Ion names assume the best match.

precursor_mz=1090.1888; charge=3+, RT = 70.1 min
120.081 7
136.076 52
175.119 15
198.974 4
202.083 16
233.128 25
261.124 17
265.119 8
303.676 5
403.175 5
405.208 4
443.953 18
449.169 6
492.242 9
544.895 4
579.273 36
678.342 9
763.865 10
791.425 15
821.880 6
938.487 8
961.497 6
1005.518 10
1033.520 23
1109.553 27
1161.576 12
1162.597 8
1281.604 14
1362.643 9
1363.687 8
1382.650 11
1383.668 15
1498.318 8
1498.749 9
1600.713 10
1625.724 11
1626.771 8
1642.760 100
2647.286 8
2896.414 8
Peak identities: y1 +R at 175.12, y3 +TE at 405.21, y4 +S at 492.24, y5 +S at 579.27, y6 +V at 678.34, y7 +L at 791.43, y8 +F at 938.49, y10 +GN at 1109.55, y12 +GD at 1281.60, y13 +T at 1382.65, y15 +PY at 1642.76, y15++ at 821.88, b4 at 403.18, b9 at 1033.52, b10 +Q at 1161.58, b12 +SN at 1362.64, b14 +YT at 1626.77, y15-NH3 at 1625.72, internal-SN at 202.08, internal-PY-CO at 233.13, internal-PY at 261.12, internal-YT at 265.12, immonium F at 120.08, immonium Y at 136.08
Proposed peptide: SSIDVRDFIQSNYTPYTGDGNFLVSSTER - firm
Modified residues: none
Molecular formula: C142H214N38O51
Monoisotopic mass: 3267.5320 Da
Intensity explained: 77%
Bond coverage: 15 of 28
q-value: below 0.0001
Neutral mass: 3267.545 Da
Stretches of unproven order: S1-D4, V5-I9, S11-N12, Y13-T14, P15-Y16, G18-D19, G20-N21, T27-E28

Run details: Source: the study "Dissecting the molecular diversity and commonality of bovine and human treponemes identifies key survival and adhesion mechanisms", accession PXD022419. Experimental condition: material: cell pellet. The protease here was trypsin. The measurements were made on Q Exactive.